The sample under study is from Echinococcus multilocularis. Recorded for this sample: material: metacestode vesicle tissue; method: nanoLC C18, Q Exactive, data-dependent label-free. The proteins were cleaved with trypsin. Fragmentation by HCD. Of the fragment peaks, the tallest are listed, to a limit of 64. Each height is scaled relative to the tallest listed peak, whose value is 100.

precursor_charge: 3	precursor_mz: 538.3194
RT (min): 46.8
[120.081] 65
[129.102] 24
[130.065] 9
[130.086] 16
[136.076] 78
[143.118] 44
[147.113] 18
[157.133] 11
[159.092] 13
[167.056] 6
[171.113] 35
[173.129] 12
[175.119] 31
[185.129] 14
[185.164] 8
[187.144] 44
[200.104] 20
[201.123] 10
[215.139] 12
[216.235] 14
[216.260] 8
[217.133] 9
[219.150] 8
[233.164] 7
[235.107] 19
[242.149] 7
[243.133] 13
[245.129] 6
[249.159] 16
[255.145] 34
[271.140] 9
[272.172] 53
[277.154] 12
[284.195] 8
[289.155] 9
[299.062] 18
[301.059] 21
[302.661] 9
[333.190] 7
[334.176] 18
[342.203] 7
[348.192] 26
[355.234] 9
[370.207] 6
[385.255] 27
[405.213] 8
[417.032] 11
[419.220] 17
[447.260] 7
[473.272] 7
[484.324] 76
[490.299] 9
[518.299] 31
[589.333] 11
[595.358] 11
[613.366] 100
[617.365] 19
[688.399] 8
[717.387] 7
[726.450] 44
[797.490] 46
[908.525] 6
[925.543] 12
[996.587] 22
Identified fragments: 136.076 Y immonium | 143.118 a2+ | 157.133 int LA-CO | 171.113 b2+ | 175.119 y1+ | 185.129 int LA | 200.104 int AQ | 215.139 int LE-CO | 235.107 int AY | 242.149 int AVA | 243.133 int LE | 249.159 int YL-CO | 255.145 y2-NH3+ | 271.140 int AQA | 272.172 y2+ | 277.154 int YL | 284.195 int LAV | 334.176 b3+ | 342.203 int LEV | 348.192 int AYL | 355.234 int LAVA | 370.207 int AVAQ | 385.255 y3+ | 447.260 b4+ | 484.324 y4+ | 490.299 a5+ | 518.299 b5+ | 595.358 y5-H2O+ | 613.366 y5+ | 617.365 b6+ | 688.399 b7+ | 726.450 y6+ | 797.490 y7+ | 908.525 y8-NH3+ | 925.543 y8+ | 996.587 y9+
ID: VAYLAVAQALEVIPR
ID confidence: 99%
PTMs: none
Elemental formula: C75H125N19O20
Precursor error: +1.0 ppm
Intensity explained: 69%
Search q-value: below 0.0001
Protein match: T-complex protein 1 subunit gamma (EmuJ_000872100, A0A068YCU0)
Protein's organism: Echinococcus multilocularis